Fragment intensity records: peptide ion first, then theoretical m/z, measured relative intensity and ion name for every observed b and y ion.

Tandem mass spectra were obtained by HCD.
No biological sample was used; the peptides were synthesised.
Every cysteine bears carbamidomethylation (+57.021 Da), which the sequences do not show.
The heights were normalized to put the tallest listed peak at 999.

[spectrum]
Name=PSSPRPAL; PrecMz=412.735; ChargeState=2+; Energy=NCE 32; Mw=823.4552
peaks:
132.102,20 = y1
185.092,90 = b2
272.124,10 = b3
277.176,10 = y5++
300.192,80 = y3
456.293,30 = y4
525.278,10 = b5
553.346,250 = y5
640.378,410 = y6
693.368,10 = b7
727.410,999 = y7

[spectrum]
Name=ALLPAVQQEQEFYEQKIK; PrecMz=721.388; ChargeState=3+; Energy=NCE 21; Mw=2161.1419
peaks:
185.128,260 = b2
298.213,160 = b3
799.396,20 = y12++
848.931,30 = y13++
884.449,30 = y14++
932.976,999 = y15++
989.518,100 = y16++

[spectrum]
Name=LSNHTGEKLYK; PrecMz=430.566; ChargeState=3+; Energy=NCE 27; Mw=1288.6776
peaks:
147.113,80 = y1
201.123,60 = b2
310.176,90 = y2
419.737,30 = y7++
423.260,40 = y3
434.220,20 = b8++
488.267,190 = y8++
490.762,20 = b9++
545.288,210 = y9++
551.355,20 = y4
553.273,10 = b5
572.293,30 = b10++
588.804,999 = y10++
737.419,50 = y6
838.467,70 = y7
867.432,20 = b8
975.526,10 = y8

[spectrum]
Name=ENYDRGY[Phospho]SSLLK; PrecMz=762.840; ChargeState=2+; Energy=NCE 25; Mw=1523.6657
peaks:
147.113,999 = y1
260.197,809 = y2
502.252,350 = y8++
641.297,420 = y10++
689.787,130 = b11++
698.319,519 = y11++
1003.497,110 = y8
1152.399,110 = b9
1265.483,589 = b10
1378.568,869 = b11

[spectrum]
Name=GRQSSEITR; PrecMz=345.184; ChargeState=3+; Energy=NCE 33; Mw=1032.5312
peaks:
175.119,999 = y1
214.130,67 = b2
215.114,17 = b4++
276.167,200 = y2
342.188,50 = b3
389.251,183 = y3
429.220,33 = b4
516.253,33 = b5
518.293,83 = y4
605.325,17 = y5
645.295,50 = b6

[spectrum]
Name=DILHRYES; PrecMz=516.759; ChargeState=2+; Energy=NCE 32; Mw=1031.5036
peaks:
106.050,40 = y1
229.118,340 = b2
240.134,30 = b4++
318.185,50 = b5++
342.202,20 = b3
346.162,450 = y5++
399.716,50 = b6++
402.704,430 = y6++
459.246,50 = y7++
464.238,160 = b7++
479.261,30 = b4
554.257,310 = y4
635.362,50 = b5
691.316,999 = y5
798.426,20 = b6
804.400,899 = y6
927.468,30 = b7